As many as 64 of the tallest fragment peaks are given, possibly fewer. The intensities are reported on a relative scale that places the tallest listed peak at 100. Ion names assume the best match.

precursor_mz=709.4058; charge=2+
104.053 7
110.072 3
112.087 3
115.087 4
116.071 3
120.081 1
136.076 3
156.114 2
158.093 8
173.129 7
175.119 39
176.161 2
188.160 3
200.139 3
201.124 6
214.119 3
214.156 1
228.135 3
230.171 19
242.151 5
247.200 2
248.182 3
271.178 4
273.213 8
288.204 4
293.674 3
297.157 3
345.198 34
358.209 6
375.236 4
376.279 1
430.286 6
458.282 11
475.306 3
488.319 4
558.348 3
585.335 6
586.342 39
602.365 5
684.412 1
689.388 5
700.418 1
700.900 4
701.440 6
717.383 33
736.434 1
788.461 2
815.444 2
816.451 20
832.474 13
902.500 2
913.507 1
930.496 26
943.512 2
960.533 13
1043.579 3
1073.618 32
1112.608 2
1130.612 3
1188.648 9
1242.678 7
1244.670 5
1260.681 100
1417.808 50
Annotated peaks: imm M 104.053; imm R-NH3 112.087; y1-NH3 158.093; int(IS-CO) 173.129; y1 175.119; int(NI-CO) 200.139; int(IS) 201.124; int(VN) 214.119; int(LQ-CO) 214.156; int(NI) 228.135; tag ion 230.171; int(LQ) 242.151; y2-NH3 271.178; y2 288.204; b1 345.198; y3-NH3 358.209; y3 375.236; a2 430.286; b2 458.282; y4 488.319; a3 558.348; y5-NH3 585.335; b3 586.342; y5 602.365; y6-NH3 684.412; a4 689.388; p-NH3++ 700.900; y6 701.440; b4 717.383; a5 788.461; y7-NH3 815.444; b5 816.451; y7 832.474; a6 902.500; b6 930.496; y8-NH3 943.512; y8 960.533; b7 1043.579; y9 1073.618; b8-H2O 1112.608; b8 1130.612; p 1417.808
Ranked matches: {"[+229.1629]-DLQMVNISLR": "99%"}
Modifications: a TMT 6/10/11-plex tag on the N-terminus | Explained intensity: 73% | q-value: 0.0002 | From protein: Prohibitin-2 (Phb2, O35129) | Residues: 98-107 | Order not fixed by the main ion series: none

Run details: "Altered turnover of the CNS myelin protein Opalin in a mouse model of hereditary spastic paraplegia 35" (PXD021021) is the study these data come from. Sample source (organism): Mus musculus. Experimental condition: material: brain myelin; mixed conditions: wild type and FA2H knockout at 6, 13 and 17 months. The protease used was trypsin. MS used: LTQ Orbitrap Velos. The software merged each recognised isotope cluster into one peak at charge 1.